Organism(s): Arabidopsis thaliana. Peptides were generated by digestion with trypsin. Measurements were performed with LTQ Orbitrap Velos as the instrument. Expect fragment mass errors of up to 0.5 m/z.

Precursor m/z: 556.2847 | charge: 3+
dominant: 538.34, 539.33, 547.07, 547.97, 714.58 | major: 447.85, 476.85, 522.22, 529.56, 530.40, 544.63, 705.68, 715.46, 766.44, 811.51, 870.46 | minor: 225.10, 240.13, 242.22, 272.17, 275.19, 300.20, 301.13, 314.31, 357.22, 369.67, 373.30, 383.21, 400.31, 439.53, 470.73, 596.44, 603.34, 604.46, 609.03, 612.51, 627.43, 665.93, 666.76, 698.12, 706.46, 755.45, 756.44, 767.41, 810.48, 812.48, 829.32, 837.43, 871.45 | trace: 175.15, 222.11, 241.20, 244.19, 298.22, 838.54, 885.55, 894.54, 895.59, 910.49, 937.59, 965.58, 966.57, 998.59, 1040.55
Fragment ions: y1 +R at 175.15, y2 +P at 272.17, y3 +Q at 400.31, y5 +VK at 627.43, y5++ at 314.31, y7 +EE at 885.55, y10++ +TTE at 609.03, y11++ +N at 665.93, y12++ +P at 714.58, y12+++ at 476.85, b2 +[-17.0265]-QK at 240.13, b9 at 1040.55, b2-H2O at 222.11
Peptide candidates:
- [-17.0265]-QKPNTTEEEVKQPR	near certain
Modifications: cyclisation to pyroglutamate on the N-terminus; Monoisotopic mass: 1665.8322 Da; Mass error: +0.0 ppm; Intensity explained: 17%; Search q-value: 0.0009; Protein match: Expressed protein (At2g15270, Q9SHU9); Protein positions: 146-159; Measured neutral mass: 1665.832 Da; Stretches of unproven order: Q1-K2, T5-E7, V10-K11